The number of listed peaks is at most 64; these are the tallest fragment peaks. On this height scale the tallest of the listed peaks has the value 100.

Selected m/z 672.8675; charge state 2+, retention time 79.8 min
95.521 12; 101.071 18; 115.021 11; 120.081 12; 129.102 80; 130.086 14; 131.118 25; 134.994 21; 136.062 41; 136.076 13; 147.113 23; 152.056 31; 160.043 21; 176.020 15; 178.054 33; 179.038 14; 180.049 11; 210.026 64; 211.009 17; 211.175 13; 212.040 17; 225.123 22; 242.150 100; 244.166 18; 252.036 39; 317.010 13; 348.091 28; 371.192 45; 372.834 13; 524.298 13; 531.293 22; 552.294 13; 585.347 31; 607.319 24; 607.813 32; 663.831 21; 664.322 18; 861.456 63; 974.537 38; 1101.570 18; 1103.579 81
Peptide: IQEIFEARNPK, 99%
Chemical formula: C60H97N17O18
Theoretical neutral mass: 1343.7197 Da
Residues whose order the peaks leave open: I1-Q2, F5-E6, A7-N9
Peak identities:
95.521 12 "none"; 101.071 18 "imm(Q)"; 115.021 11 "none"; 120.081 12 "imm(F)"; 129.102 80 "y1-H2O"; 130.086 14 "y1-NH3"; 131.118 25 "none"; 134.994 21 "none"; 136.062 41 "none"; 136.076 13 "none"; 147.113 23 "y1"; 152.056 31 "none"; 160.043 21 "none"; 176.020 15 "none"; 178.054 33 "none"; 179.038 14 "none"; 180.049 11 "none"; 210.026 64 "none"; 211.009 17 "none"; 211.175 13 "none"; 212.040 17 "none"; 225.123 22 "b2-NH3"; 242.150 100 "b2"; 244.166 18 "y2"; 252.036 39 "none"; 317.010 13 "none"; 348.091 28 "none"; 371.192 45 "b3"; 372.834 13 "none"; 524.298 13 "none"; 531.293 22 "none"; 552.294 13 "y9++"; 585.347 31 "y5"; 607.319 24 "y10-H2O++"; 607.813 32 "y10-NH3++"; 663.831 21 "none"; 664.322 18 "none"; 861.456 63 "y7"; 974.537 38 "y8"; 1101.570 18 "b9"; 1103.579 81 "y9"

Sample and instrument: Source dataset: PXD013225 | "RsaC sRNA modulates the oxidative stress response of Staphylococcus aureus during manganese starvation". Organism(s): Staphylococcus aureus. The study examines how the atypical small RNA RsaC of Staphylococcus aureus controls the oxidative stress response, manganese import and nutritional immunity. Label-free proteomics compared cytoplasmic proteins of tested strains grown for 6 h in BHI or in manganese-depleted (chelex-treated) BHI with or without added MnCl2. Recorded for this sample: material: cytoplasmic proteins; method: label-free nanoLC-MS/MS. Proteolysis: trypsin.